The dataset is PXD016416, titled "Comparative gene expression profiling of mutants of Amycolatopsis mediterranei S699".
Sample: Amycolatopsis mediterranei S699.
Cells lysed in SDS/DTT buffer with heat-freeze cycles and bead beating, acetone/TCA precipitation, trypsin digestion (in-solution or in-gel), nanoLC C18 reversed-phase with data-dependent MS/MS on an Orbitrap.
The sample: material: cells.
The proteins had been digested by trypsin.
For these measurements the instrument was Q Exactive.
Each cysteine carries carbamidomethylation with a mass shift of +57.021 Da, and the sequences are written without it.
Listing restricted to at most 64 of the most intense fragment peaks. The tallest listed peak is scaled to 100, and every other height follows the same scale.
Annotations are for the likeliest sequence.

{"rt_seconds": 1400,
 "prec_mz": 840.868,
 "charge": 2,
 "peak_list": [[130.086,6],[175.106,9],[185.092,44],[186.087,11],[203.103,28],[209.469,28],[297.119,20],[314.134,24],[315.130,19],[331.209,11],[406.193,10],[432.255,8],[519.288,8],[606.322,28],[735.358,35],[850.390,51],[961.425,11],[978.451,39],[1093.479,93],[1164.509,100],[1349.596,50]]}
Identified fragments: 331.209 -> y3 | 432.255 -> y4 | 519.288 -> y5 | 606.322 -> y6 | 735.358 -> y7 | 850.390 -> y8 | 978.451 -> y9 | 1093.479 -> y10 | 1164.509 -> y11 | 1349.596 -> y13 | 203.103 -> b2 | 961.425 -> y9-NH3 | 185.092 -> b2-H2O | 314.134 -> b3-H2O | 175.106 -> a2 | 186.087 -> int(GQ) | 297.119 -> int(EGQ-H2O) | 315.130 -> int(EGQ)
ID: TTEGQADQDESSTGVR
Confidence: very high, 99%
Monoisotopic mass: 1679.7235 Da; Matched intensity: 93%; Bonds covered: 11 of 15; Source protein: DUF2993 domain-containing protein (RAM_46210, A0A9R0P7L2); Precursor neutral mass: 1679.721 Da